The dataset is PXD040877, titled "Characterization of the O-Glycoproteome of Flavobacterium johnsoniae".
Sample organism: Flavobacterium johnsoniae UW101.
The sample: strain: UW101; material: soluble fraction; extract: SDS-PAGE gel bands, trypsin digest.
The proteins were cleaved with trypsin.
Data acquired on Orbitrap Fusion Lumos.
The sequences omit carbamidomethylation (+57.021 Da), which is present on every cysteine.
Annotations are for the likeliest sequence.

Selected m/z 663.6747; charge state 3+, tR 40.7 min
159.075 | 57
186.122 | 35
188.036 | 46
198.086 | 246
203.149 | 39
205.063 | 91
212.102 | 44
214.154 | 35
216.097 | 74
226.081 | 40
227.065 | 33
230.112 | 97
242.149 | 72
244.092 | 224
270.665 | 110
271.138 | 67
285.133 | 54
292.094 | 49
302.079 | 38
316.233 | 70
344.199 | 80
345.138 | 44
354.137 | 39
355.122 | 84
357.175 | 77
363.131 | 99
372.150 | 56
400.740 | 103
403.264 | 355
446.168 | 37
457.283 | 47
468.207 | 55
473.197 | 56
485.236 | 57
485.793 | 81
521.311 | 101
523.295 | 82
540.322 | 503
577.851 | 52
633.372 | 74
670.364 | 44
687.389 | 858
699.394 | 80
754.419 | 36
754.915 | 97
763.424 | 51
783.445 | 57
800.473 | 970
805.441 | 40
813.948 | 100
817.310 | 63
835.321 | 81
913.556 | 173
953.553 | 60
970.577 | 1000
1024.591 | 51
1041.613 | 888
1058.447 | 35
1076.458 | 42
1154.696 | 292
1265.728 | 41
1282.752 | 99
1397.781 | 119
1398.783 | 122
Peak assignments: 203.149 is y_1 +R(+28.03) | 316.233 is y_2 +L | 403.264 is y_3 +S | 540.322 is y_4 +H | 270.665 is y_4^2 | 687.389 is y_5 +F | 344.199 is y_5^2 | 800.473 is y_6 +L | 400.740 is y_6^2 | 913.556 is y_7 +I | 457.283 is y_7^2 | 970.577 is y_8 +G | 485.793 is y_8^2 | 1041.613 is y_9 +A | 521.311 is y_9^2 | 1154.696 is y_10 +L | 577.851 is y_10^2 | 1282.752 is y_11 +Q | 1397.781 is y_12 +D | 699.394 is y_12^2 | 763.424 is y_13^2 +Q | 813.948 is y_14^2 +T | 159.075 is b_2 +AS | 216.097 is b_3 +G | 363.131 is b_4 +M(+15.99) | 835.321 is b_8 | 1076.458 is b_11 +LAG | 186.122 is y_1-NH3 | 523.295 is y_4-NH3 | 670.364 is y_5-NH3 | 783.445 is y_6-NH3 | 953.553 is y_8-NH3 | 1024.591 is y_9-NH3 | 1265.728 is y_11-NH3 | 633.372 is y_11-NH3^2 | 754.419 is y_13-H2O^2 | 754.915 is y_13-NH3^2 | 805.441 is y_14-NH3^2 | 198.086 is b_3-H2O | 446.168 is b_5-H2O | 817.310 is b_8-H2O | 1058.447 is b_11-H2O | 205.063 is int. GM(+15.99) | 212.102 is int. TQ-H2O | 214.154 is int. QL-CO | 230.112 is int. TQ | 242.149 is int. QL | 244.092 is int. QD | 285.133 is int. FH | 292.094 is int. SGM(+15.99) | 345.138 is int. TQD | 357.175 is int. DQL | 372.150 is int. QDQ | 473.197 is int. TQDQ | 485.236 is int. QDQL | 1398.783 is y_12 13C
Candidate: ASGM(+15.99)TQDQLAGILFHSLR(+28.03)
Conf.: 0.90
Could also be: none found
Theoretical neutral mass: 1988.0149 Da
Bonds covered: 16 of 17
From protein: Beta-lactamase domain protein (Fjoh_4881, A5FA92)
Position in protein: 149-166
Order not fixed by the main ion series: A1-S2